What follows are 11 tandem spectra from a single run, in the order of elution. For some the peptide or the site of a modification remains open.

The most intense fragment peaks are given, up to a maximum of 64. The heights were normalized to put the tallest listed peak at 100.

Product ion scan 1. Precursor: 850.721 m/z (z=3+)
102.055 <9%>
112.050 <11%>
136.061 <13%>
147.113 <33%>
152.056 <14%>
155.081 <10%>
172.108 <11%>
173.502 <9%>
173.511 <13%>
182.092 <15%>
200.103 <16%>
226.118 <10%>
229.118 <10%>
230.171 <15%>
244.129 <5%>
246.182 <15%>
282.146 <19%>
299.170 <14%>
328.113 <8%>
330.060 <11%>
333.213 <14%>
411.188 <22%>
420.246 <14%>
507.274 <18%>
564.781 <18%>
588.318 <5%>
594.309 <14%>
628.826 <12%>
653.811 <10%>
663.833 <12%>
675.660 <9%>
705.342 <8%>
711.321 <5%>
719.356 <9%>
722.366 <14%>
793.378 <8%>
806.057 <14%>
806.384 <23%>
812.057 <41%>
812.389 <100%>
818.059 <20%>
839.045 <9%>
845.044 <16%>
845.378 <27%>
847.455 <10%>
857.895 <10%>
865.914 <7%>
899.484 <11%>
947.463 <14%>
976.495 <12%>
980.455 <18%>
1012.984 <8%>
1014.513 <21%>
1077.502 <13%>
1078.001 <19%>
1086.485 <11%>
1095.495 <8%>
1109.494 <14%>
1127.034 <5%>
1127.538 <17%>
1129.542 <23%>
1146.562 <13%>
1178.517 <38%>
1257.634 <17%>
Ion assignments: -
What it could be: unidentified

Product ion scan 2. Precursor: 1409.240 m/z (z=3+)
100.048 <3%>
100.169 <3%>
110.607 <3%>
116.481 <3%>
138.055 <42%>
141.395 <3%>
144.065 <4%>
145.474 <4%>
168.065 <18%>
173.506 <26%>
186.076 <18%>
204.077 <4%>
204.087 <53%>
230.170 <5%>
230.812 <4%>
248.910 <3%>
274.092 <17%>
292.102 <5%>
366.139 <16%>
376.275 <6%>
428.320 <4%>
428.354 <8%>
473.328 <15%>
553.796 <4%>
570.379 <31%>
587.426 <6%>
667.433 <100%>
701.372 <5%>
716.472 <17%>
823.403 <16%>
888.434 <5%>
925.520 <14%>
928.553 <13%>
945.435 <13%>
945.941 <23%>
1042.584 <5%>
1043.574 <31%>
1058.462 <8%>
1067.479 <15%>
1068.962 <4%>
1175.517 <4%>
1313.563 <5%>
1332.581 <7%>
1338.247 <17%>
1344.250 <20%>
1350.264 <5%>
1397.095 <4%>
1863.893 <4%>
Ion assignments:
| m/z | ion |
|---|---|
| 376.28 | y1 +K[TMT6plex] |
| 473.33 | y2 +P |
| 570.38 | y3 +P |
| 667.43 | y4 +P |
| 925.52 | y6 +EE |
| 587.43 | b1 +[TMT6plex]-K[TMT6plex] |
| 716.47 | b2 +E |
| 928.55 | b4 +PD |
| 1043.57 | b5 +D |
| 701.37 | b8²⁺ +SRD |
| 823.40 | b10²⁺ +ED |
| 945.44 | b12²⁺ +ED |
| 1067.48 | b14²⁺ +ED |
| 1175.52 | b16²⁺ +ES |
| 1058.46 | b14-H2O²⁺ |
| 230.17 | whole tag |
| 945.94 | b12²⁺ isotope |
What it could be: {"[TMT6plex]-K[TMT6plex]EPDDSRDEDEDEDESS[Phospho]EEDS[Phospho]EDEEPPPK[TMT6plex]": "more likely than not", "[TMT6plex]-K[TMT6plex]EPDDSRDEDEDEDES[Phospho]SEEDS[Phospho]EDEEPPPK[TMT6plex]": "less likely", "[TMT6plex]-K[TMT6plex]EPDDSRDEDEDEDES[Phospho]S[Phospho]EEDSEDEEPPPK[TMT6plex]": "less likely"}
Localization is not certain.
Protein match: Heterochromatin protein 1-binding protein 3 (HP1BP3, Q5SSJ5)

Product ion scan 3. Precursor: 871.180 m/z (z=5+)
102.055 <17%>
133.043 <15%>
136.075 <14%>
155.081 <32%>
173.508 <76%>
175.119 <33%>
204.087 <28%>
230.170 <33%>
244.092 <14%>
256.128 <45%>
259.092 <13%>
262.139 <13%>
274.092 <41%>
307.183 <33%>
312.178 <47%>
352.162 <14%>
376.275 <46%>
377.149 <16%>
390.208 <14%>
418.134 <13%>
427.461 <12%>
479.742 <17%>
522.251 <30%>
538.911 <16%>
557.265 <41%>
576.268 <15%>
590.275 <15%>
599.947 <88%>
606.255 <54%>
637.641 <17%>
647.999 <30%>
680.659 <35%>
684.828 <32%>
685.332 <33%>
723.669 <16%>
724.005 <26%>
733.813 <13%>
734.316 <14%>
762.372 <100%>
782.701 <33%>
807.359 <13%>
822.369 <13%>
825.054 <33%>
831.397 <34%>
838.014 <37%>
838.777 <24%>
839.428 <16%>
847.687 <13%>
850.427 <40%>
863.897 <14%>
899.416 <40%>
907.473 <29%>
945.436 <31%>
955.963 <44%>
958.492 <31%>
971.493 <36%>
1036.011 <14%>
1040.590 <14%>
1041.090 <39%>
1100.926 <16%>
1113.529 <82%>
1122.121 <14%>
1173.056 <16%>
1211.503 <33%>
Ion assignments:
| m/z | ion |
|---|---|
| 175.12 | y1 +R |
| 390.21 | y3 +SQ |
| 762.37 | y7 |
| 1211.50 | y11 |
| 606.26 | y11²⁺ |
| 733.81 | y14²⁺ +PGT |
| 807.36 | b12²⁺ |
| 863.90 | b13²⁺ +I |
| 576.27 | b13³⁺ |
| 899.42 | b14²⁺ +A |
| 599.95 | b14³⁺ |
| 955.96 | b15²⁺ +L |
| 637.64 | b15³⁺ |
| 680.66 | b16³⁺ +E |
| 723.67 | b17³⁺ +E |
| 831.40 | y8-H3PO4 |
| 945.44 | y9-H3PO4 |
| 1113.53 | y11-H3PO4 |
| 557.27 | y11-H3PO4²⁺ |
| 684.83 | y14-H3PO4²⁺ |
| 307.18 | b4-H3PO4²⁺ |
| 822.37 | b5-H2O |
| 479.74 | b7-H3PO4²⁺ |
| 850.43 | b14-H3PO4²⁺ |
| 971.49 | b16-H3PO4²⁺ |
| 1036.01 | b17-H3PO4²⁺ |
| 1173.06 | b19-H3PO4²⁺ |
| 155.08 | internal PG |
| 244.09 | internal DQ |
| 256.13 | internal PGT |
| 259.09 | internal EE |
| 102.06 | immonium E |
| 133.04 | immonium C(cam) |
| 230.17 | whole tag |
| 685.33 | y14-H3PO4²⁺ isotope |
| 724.01 | b17³⁺ isotope |
| 734.32 | y14²⁺ isotope |
What it could be: {"[TMT6plex]-T[Phospho]RGSETDGRDQTIALEEC[Carbamidomethyl]NQEGEPGTPANS[Phospho]PSSTSQR": "about even", "[TMT6plex]-TRGS[Phospho]ETDGRDQTIALEEC[Carbamidomethyl]NQEGEPGTPANS[Phospho]PSSTSQR": "less likely"}
Localization is not certain.
Protein match: Immunoglobulin superfamily member 1 (IGSF1, Q8N6C5)

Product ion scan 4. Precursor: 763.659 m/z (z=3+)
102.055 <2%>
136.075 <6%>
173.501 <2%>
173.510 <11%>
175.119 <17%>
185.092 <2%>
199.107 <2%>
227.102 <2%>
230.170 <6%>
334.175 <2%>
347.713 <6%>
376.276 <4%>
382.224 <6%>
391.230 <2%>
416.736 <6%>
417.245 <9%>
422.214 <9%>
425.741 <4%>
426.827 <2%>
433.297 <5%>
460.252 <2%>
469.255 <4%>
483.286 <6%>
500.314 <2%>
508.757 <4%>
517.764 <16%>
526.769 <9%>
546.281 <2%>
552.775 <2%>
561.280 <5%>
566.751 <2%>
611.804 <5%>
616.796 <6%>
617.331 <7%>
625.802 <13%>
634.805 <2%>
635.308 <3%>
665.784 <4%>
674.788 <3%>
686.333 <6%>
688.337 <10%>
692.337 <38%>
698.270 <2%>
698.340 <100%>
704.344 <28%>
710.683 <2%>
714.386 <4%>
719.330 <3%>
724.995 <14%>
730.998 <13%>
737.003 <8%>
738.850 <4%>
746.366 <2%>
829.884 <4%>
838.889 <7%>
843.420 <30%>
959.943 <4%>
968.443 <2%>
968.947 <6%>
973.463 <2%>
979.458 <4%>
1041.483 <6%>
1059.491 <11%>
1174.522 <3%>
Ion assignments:
| m/z | ion |
|---|---|
| 175.12 | y1 +R |
| 417.25 | y3 +LE |
| 746.37 | y6 +EAE |
| 843.42 | y7 +P |
| 422.21 | y7²⁺ |
| 1059.49 | y9 +SE |
| 1174.52 | y10 +D |
| 500.31 | b3 +[TMT6plex]-GRG |
| 347.71 | b5²⁺ +PP |
| 1041.48 | y9-H2O |
| 665.78 | y12-H3PO4²⁺ |
| 483.29 | b3-NH3 |
| 382.22 | b6-H3PO4²⁺ |
| 425.74 | b7-H3PO4²⁺ |
| 566.75 | b9-H3PO4²⁺ |
| 674.79 | b11-H3PO4²⁺ |
| 731.00 | parent-H3PO4³⁺ |
| 102.06 | immonium E |
| 230.17 | whole tag |
What it could be: {"[TMT6plex]-GRGPPS[Phospho]SS[Phospho]DSEPEAELER": "about even", "[TMT6plex]-GRGPPSS[Phospho]S[Phospho]DSEPEAELER": "less likely", "[TMT6plex]-GRGPPS[Phospho]SSDS[Phospho]EPEAELER": "less likely", "[TMT6plex]-GRGPPSS[Phospho]SDS[Phospho]EPEAELER": "less likely"}
Localization is not certain.
Protein match: Hepatoma-derived growth factor-related protein 2 (HDGFL2, Q7Z4V5)

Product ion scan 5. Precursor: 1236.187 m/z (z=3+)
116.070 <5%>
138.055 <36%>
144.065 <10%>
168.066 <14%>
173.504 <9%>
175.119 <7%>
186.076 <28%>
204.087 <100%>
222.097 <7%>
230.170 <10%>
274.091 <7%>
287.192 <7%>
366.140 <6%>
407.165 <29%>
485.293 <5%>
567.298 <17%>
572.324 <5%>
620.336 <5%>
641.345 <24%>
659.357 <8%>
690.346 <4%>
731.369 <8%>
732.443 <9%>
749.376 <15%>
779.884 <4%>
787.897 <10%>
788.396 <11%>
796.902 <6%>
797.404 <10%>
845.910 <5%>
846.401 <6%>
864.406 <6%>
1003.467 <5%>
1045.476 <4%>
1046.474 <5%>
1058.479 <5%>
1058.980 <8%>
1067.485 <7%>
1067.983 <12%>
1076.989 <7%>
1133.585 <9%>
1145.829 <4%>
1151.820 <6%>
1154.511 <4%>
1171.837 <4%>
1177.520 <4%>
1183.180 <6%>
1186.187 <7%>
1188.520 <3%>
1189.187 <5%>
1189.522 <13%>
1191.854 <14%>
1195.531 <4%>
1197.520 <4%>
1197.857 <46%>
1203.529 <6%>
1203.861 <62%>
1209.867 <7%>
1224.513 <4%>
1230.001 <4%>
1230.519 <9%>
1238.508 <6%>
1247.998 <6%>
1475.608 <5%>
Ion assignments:
| m/z | ion |
|---|---|
| 175.12 | y1 +R |
| 620.34 | y6 |
| 749.38 | y7 +E |
| 864.41 | y8 +D |
| 1133.59 | y10 +LR |
| 567.30 | y10²⁺ |
| 287.19 | b1 +[TMT6plex]-G |
| 485.29 | b3 +PT |
| 572.32 | b4 +S |
| 659.36 | b5 +S |
| 1045.48 | b8 +PC[Carbamidomethyl]E |
| 1475.61 | b12 |
| 731.37 | y7-H2O |
| 846.40 | y8-H2O |
| 787.90 | y14-H3PO4²⁺ |
| 1067.49 | y19-H3PO4²⁺ |
| 641.35 | b5-H2O |
| 1238.51 | b21-H3PO4²⁺ |
| 1203.53 | parent-H3PO4³⁺ |
| 1230.52 | parent-NH3³⁺ |
| 230.17 | whole tag |
| 788.40 | y14-H3PO4²⁺ isotope |
| 1067.98 | y19-H3PO4²⁺ isotope |
What it could be: {"[TMT6plex]-GPTSSPC[Carbamidomethyl]EEEGDEGEEDRTS[Phospho]DLRDEASSVTR": "about even", "[TMT6plex]-GPTSSPC[Carbamidomethyl]EEEGDEGEEDRT[Phospho]SDLRDEASSVTR": "less likely"}
Localization is not certain.
Protein match: Zinc finger CCCH domain-containing protein 18 (ZC3H18, Q86VM9)

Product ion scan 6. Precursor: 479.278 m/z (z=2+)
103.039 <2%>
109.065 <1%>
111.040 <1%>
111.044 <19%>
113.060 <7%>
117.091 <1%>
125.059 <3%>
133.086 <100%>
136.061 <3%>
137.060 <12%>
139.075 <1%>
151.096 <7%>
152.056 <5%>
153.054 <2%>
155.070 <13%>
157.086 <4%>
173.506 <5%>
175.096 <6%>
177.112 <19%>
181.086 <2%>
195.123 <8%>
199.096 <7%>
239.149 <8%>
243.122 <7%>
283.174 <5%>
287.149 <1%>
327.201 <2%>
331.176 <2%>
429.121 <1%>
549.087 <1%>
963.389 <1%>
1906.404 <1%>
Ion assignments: -
What it could be: no confident match

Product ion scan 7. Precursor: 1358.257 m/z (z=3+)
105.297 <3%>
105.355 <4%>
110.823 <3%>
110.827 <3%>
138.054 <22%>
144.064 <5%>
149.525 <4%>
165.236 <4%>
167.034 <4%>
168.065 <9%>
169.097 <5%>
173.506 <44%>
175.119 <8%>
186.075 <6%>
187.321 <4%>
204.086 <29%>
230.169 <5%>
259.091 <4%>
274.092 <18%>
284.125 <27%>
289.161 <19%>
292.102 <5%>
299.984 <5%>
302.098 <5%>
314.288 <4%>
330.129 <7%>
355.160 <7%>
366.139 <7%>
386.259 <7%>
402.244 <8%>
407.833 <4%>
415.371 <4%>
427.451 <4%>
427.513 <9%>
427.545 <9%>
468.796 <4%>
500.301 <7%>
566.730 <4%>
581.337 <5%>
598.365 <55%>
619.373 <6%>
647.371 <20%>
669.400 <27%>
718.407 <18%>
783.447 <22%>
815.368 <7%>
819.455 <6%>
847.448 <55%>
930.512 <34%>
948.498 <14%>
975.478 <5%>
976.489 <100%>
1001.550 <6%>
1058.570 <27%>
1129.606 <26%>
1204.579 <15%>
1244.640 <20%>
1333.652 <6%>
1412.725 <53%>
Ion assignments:
| m/z | ion |
|---|---|
| 175.12 | y1 +R |
| 289.16 | y2 +N |
| 402.24 | y3 +I |
| 598.37 | y5 +PV |
| 669.40 | y6 +A |
| 783.45 | y7 +N |
| 930.51 | y8 +F |
| 1001.55 | y9 +A |
| 1058.57 | y10 +G |
| 1129.61 | y11 +A |
| 1244.64 | y12 +D |
| 1412.73 | y14 +PA |
| 386.26 | b2 +[TMT6plex]-GV |
| 500.30 | b3 +N |
| 647.37 | b4 +F |
| 718.41 | b5 +A |
| 847.45 | b6 +E |
| 976.49 | b7 +E |
| 1204.58 | b9 +PM |
| 581.34 | y5-NH3 |
| 619.37 | a4 |
| 819.46 | a6 |
| 948.50 | a7 |
| 169.10 | internal AP |
| 259.09 | internal EE |
| 284.13 | internal PAD |
| 302.10 | internal EDG |
| 330.13 | internal AEE |
| 355.16 | internal APAD |
| 230.17 | whole tag |
What it could be: {"[TMT6plex]-GVNFAEEPMQS[Phospho]DSEDGEEEEAAPADAGAFNAPVINR": "about even", "[TMT6plex]-GVNFAEEPMQSDS[Phospho]EDGEEEEAAPADAGAFNAPVINR": "about even"}
Localization is not certain.
Protein match: cAMP-dependent protein kinase type II-beta regulatory subunit (PRKAR2B, P31323)

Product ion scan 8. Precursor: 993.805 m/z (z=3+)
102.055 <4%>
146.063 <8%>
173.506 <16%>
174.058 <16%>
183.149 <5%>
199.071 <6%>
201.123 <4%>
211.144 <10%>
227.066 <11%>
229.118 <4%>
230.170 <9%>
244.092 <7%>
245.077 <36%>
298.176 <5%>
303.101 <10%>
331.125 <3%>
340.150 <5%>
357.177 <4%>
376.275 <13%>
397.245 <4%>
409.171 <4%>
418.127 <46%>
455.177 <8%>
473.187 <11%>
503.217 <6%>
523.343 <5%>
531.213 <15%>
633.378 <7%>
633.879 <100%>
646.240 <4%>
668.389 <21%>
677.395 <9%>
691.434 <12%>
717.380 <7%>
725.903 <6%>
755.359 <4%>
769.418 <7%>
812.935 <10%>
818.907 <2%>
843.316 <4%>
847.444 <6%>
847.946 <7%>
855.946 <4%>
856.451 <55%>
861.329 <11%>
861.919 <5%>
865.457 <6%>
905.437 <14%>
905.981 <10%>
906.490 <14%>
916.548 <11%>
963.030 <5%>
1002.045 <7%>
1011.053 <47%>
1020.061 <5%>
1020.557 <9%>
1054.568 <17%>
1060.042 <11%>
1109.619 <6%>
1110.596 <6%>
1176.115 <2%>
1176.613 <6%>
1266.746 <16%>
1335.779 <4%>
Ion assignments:
| m/z | ion |
|---|---|
| 376.28 | y1 +K[TMT6plex] |
| 523.34 | y2 +F |
| 691.43 | y4 +PA |
| 916.55 | y6 +PQ |
| 1266.75 | y9 +PPR |
| 633.88 | y9²⁺ |
| 717.38 | y10²⁺ +S[Phospho] |
| 861.92 | y13²⁺ +SSD |
| 905.44 | y14²⁺ +S |
| 1060.04 | y17²⁺ +PLV |
| 174.06 | b1 +[Acetyl]-M |
| 303.10 | b2 +E |
| 418.13 | b3 +D |
| 531.21 | b4 +L |
| 646.24 | b5 +D |
| 861.33 | b7 +QS |
| 1335.78 | y10-H3PO4 |
| 668.39 | y10-H3PO4²⁺ |
| 725.90 | y11-H3PO4²⁺ |
| 769.42 | y12-H3PO4²⁺ |
| 812.94 | y13-H3PO4²⁺ |
| 856.45 | y14-H3PO4²⁺ |
| 905.98 | y15-H3PO4²⁺ |
| 1011.05 | y17-H3PO4²⁺ |
| 1054.57 | y18-H3PO4²⁺ |
| 1176.12 | y20-H3PO4²⁺ |
| 843.32 | b7-H2O |
| 146.06 | a1 |
| 503.22 | a4 |
| 183.15 | internal PL-CO |
| 201.12 | internal DL-CO |
| 211.14 | internal PL |
| 227.07 | internal ED-H2O |
| 229.12 | internal DL |
| 244.09 | internal DQ |
| 245.08 | internal ED |
| 298.18 | internal SPL |
| 331.13 | internal DQS |
| 357.18 | internal LDQ |
| 397.25 | internal SPLV |
| 473.19 | internal EDLD |
| 102.06 | immonium E |
| 230.17 | whole tag |
| 906.49 | y15-H3PO4²⁺ isotope |
| 1176.61 | y20-H3PO4²⁺ isotope |
What it could be: {"[Acetyl]-MEDLDQSPLVSSSDS[Phospho]PPRPQPAFK[TMT6plex]": "almost certain"}
Mods: acetylation on the N-terminus, phosphorylation on S15 and a TMT 6/10/11-plex tag on K24; Explained intensity: 84%; Protein match: Reticulon-4 (RTN4, Q9NQC3)

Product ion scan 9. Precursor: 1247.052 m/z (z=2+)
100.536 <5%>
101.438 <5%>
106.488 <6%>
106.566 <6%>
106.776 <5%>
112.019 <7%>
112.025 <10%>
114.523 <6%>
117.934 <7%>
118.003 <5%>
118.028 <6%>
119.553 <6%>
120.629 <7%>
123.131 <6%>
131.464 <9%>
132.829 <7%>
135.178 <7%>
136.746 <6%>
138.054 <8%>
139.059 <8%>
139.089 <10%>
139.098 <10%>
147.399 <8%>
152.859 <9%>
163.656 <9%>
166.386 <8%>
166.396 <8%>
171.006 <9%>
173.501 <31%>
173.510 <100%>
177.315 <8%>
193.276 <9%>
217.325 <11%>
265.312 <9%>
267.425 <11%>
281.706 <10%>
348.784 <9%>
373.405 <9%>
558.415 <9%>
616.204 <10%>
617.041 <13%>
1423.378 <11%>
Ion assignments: -
What it could be: not identified

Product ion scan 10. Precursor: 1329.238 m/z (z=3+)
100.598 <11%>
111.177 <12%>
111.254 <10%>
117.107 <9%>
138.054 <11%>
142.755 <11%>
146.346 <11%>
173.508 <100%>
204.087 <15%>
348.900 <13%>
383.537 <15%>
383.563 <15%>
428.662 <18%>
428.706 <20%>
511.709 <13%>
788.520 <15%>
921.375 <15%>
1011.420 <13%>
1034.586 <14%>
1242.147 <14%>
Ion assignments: -
What it could be: no reliable match

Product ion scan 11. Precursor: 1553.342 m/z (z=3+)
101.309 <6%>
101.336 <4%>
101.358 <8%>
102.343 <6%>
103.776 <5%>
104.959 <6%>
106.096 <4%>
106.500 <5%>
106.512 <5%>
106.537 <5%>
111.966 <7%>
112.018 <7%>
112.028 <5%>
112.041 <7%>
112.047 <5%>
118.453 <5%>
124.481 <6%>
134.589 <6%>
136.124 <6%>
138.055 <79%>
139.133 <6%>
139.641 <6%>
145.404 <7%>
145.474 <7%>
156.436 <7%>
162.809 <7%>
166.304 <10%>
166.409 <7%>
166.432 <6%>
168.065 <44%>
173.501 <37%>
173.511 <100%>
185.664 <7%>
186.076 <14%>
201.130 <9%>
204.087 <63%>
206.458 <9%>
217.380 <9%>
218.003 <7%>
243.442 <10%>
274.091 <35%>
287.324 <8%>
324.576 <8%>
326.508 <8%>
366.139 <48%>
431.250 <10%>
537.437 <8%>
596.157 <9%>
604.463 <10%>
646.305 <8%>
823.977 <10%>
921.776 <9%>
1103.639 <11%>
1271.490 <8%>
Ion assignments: -
What it could be: no peptide assigned

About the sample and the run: Sample origin: Homo sapiens. Sample details: material: pituitary tumour tissue; clinical group: non-functioning pituitary tumour; extract: TiO2 phosphopeptide enrichment; tmt channels: non-invasive/non-recurrent (126), invasive (127, 129), recurrent (130); fraction: bRPLC fraction 8. Cleavage enzyme: trypsin. The measurements used LTQ Orbitrap as the mass spectrometer and HCD for fragmentation.